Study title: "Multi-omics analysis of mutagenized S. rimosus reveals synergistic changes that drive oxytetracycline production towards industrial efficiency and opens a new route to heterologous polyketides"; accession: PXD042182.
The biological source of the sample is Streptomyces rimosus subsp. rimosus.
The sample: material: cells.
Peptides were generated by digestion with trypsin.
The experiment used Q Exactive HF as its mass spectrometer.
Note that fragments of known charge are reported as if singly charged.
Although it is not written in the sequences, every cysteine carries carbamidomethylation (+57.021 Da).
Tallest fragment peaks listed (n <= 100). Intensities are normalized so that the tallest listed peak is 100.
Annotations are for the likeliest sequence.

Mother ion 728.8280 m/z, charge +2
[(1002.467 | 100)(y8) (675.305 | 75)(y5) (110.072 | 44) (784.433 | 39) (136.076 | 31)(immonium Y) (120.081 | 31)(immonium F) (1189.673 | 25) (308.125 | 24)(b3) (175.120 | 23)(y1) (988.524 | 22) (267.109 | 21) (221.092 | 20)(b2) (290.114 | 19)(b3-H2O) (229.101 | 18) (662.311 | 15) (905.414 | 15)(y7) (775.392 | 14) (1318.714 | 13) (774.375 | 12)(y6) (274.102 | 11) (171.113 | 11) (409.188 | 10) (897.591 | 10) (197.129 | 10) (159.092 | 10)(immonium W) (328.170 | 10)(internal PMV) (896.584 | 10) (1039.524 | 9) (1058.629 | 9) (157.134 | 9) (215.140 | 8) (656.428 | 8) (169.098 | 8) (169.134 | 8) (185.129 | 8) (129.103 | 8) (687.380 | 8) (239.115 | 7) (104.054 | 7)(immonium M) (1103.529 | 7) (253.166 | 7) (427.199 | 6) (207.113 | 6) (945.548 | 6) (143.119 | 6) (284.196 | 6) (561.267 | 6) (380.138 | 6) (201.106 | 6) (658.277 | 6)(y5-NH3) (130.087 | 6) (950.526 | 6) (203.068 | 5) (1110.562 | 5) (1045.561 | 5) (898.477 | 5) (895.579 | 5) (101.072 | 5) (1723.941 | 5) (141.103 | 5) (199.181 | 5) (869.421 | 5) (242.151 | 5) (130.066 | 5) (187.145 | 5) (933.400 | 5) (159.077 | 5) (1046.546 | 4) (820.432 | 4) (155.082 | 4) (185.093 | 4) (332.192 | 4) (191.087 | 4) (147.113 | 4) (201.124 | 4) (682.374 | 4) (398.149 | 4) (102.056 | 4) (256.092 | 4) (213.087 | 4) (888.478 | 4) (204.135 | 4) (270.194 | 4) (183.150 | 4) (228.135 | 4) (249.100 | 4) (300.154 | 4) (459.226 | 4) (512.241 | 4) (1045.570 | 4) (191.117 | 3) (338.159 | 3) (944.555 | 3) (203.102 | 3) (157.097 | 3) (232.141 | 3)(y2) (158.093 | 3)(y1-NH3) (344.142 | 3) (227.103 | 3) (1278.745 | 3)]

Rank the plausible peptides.
YGSFPMVPWCGR
P(correct): 0.99